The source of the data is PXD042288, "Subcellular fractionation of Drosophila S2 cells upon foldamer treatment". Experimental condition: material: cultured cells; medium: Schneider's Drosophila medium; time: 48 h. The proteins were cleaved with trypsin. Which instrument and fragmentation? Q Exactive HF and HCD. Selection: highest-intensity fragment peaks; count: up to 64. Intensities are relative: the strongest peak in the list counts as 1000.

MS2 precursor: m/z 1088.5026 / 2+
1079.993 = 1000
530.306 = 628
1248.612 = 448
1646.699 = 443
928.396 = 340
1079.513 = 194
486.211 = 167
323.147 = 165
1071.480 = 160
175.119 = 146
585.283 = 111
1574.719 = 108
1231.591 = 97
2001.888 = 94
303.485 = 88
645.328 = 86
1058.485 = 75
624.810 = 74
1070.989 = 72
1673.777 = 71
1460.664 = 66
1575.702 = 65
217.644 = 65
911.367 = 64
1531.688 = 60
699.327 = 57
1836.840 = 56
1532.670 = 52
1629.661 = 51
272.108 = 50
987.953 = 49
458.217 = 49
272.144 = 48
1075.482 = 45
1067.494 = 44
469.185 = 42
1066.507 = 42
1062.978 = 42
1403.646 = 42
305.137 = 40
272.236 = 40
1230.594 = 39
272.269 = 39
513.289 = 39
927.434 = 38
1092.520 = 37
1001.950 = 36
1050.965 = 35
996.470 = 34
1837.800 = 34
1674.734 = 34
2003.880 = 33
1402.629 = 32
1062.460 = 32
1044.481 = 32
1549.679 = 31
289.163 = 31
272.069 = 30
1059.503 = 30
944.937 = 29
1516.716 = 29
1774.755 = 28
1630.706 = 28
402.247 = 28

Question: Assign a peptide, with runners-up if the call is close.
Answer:
#1 ANHYVNGGDFGNREDQINR, confident

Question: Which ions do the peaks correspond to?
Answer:
ion	m/z
y1	175.119
y2	289.163
b3-H2O	305.137
b3	323.147
y3	402.247
a4	458.217
b4-NH3	469.185
b4	486.211
y4	530.306
b5	585.283
y10^2+	624.810
y5	645.328
b6	699.327
b9-NH3	911.367
y16^2+	927.434
b9	928.396
precursor-NH3^2+	1079.993
y10-H2O	1230.594
y10-NH3	1231.591
y10	1248.612
b13	1402.629
y12-NH3	1403.646
y13-NH3	1460.664
b15-NH3	1629.661
b15	1646.699
y15-NH3	1673.777
b16	1774.755
y16-NH3	1836.840
b18	2001.888

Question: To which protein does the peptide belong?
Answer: Large ribosomal subunit protein uL30 (RpL7, P32100), residues 228 to 246.